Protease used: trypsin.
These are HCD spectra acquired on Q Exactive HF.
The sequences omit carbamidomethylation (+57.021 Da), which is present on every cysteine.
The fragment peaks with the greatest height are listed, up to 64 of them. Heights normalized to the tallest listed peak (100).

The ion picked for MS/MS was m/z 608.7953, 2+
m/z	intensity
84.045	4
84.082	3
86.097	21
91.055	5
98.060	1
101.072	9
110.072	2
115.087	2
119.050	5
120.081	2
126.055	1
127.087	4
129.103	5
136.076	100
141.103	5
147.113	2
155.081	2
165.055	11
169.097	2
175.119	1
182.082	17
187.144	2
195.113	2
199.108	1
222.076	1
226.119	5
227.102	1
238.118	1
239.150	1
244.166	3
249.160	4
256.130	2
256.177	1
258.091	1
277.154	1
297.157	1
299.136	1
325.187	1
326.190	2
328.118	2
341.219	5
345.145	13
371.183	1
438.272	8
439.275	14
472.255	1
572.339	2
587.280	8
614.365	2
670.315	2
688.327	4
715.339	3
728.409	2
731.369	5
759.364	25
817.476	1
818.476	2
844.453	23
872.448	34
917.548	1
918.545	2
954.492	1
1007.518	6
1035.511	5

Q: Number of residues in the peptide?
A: 10 residues.

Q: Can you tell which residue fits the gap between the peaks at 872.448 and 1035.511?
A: A difference of 163.063 is observed; it matches tyrosine (Y), residue mass 163.063.

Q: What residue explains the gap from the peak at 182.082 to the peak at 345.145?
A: Delta = 163.063; match: tyrosine (Y) (residue mass 163.063).

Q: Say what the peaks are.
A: y1+ = 182.082, y2+ = 345.145, b2+ = 256.177, b4+ = 472.255, b5+ = 587.280, b6+ = 688.327, b7+ = 759.364, b8+ = 872.448, b9+ = 1035.511, b2-NH3+ = 239.150, b6-H2O+ = 670.315, b7-H2O++ = 371.183, a7+ = 731.369, a8+ = 844.453, a9+ = 1007.518, internal-LY-CO = 249.160, internal-LY = 277.154, imm(E-H2O) = 84.045, imm(L/I) = 86.097, imm(Y) = 136.076

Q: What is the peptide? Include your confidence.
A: VRSEDTALYY
Conf.: high